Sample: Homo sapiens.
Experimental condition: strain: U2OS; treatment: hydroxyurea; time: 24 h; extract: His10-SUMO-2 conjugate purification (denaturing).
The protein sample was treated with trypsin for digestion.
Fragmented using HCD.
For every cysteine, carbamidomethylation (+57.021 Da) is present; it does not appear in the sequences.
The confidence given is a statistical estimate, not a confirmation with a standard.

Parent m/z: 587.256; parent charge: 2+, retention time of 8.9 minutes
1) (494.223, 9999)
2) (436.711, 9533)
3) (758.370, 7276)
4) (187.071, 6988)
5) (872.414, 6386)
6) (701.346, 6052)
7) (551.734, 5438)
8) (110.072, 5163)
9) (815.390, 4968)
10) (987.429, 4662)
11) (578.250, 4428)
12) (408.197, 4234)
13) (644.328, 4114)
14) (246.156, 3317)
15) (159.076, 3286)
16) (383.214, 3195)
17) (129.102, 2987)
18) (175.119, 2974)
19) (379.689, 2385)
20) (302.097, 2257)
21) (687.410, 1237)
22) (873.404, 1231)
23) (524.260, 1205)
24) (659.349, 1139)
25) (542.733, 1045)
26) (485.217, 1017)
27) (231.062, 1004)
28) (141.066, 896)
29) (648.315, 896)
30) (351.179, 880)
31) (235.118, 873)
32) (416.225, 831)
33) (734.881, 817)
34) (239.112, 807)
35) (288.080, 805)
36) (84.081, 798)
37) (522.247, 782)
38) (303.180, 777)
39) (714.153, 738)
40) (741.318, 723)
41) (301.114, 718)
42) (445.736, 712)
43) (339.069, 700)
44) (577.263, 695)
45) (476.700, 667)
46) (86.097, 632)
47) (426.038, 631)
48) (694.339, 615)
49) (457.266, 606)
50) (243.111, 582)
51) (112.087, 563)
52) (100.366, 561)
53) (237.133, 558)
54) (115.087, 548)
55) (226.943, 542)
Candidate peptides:
1. ADDGGGGGGFHAR (high, 99%)
Mods: none
Monoisotopic mass: 1172.4959 Da
Cleavages seen: 10 of 12
Protein match: POU domain, class 3, transcription factor 1 (POU3F1, Q03052)
Residues: 103-115
Species: Homo sapiens
Precursor neutral mass: 1172.497 Da
Order not shown by the fragments: G8-F10
Ions assigned:
1) (494.223, 9999) (y11++)
2) (436.711, 9533) (y10++)
3) (758.370, 7276) (y8)
4) (187.071, 6988) (b2)
5) (872.414, 6386) (y10)
6) (701.346, 6052) (y7)
7) (551.734, 5438) (y12++)
8) (110.072, 5163) (Imm-H)
9) (815.390, 4968) (y9)
10) (987.429, 4662) (y11)
11) (578.250, 4428) (p-H2O++)
12) (408.197, 4234) (y9++)
13) (644.328, 4114) (y6)
14) (246.156, 3317) (y2)
15) (159.076, 3286) (a2)
16) (383.214, 3195) (y3)
17) (129.102, 2987) (none)
18) (175.119, 2974) (y1)
19) (379.689, 2385) (y8++)
20) (302.097, 2257) (b3)
21) (687.410, 1237) (none)
22) (873.404, 1231) (none)
23) (524.260, 1205) (none)
24) (659.349, 1139) (none)
25) (542.733, 1045) (y12-H2O++)
26) (485.217, 1017) (y11-H2O++)
27) (231.062, 1004) (internal DD)
28) (141.066, 896) (none)
29) (648.315, 896) (none)
30) (351.179, 880) (y7++)
31) (235.118, 873) (none)
32) (416.225, 831) (none)
33) (734.881, 817) (none)
34) (239.112, 807) (none)
35) (288.080, 805) (none)
36) (84.081, 798) (none)
37) (522.247, 782) (none)
38) (303.180, 777) (none)
39) (714.153, 738) (none)
40) (741.318, 723) (none)
41) (301.114, 718) (none)
42) (445.736, 712) (none)
43) (339.069, 700) (none)
44) (577.263, 695) (none)
45) (476.700, 667) (none)
46) (86.097, 632) (none)
47) (426.038, 631) (none)
48) (694.339, 615) (none)
49) (457.266, 606) (none)
50) (243.111, 582) (none)
51) (112.087, 563) (Imm-R-NH3)
52) (100.366, 561) (none)
53) (237.133, 558) (none)
54) (115.087, 548) (none)
55) (226.943, 542) (none)